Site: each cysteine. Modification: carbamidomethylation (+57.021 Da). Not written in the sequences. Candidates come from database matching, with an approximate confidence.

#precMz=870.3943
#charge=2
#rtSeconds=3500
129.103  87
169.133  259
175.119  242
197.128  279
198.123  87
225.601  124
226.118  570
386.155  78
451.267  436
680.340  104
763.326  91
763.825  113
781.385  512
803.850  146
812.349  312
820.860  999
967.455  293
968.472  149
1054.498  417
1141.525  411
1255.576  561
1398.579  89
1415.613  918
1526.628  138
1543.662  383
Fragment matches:
169.133,a2
175.119,y1
197.128,b2
198.123,internal PQ-28
226.118,internal PQ
451.267,y3
680.340,y5
763.326,y12-18^2
763.825,y12-17^2
781.385,y6
812.349,y13-17^2
820.860,y13^2
967.455,y7
1054.498,y8
1141.525,y9
1255.576,y10
1398.579,y11-17
1415.613,y11
1526.628,y12-17
1543.662,y12
Proposed peptide: VPQCNSSWTNDYIR
Estimated probability: 99%
Modified residues: only the fixed ones | Molecular formula: C74H110N22O25S | Precursor error: +0.4 ppm | Intensity explained: 93% | Bonds covered: 11 of 13 | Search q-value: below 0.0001 | Taxon: Solanum lycopersicum | Stretches of unproven order: N10-D11, Y12-I13

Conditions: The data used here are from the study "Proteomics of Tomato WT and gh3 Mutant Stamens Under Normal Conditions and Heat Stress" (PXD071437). Taxonomy: Solanum lycopersicum. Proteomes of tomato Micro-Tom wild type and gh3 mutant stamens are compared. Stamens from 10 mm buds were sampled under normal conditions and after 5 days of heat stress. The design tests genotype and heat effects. Conditions of this sample: strain: Micro-Tom; material: stamens from 10 mm floral buds. Protein cleavage by trypsin. The instrument in this experiment was Q Exactive.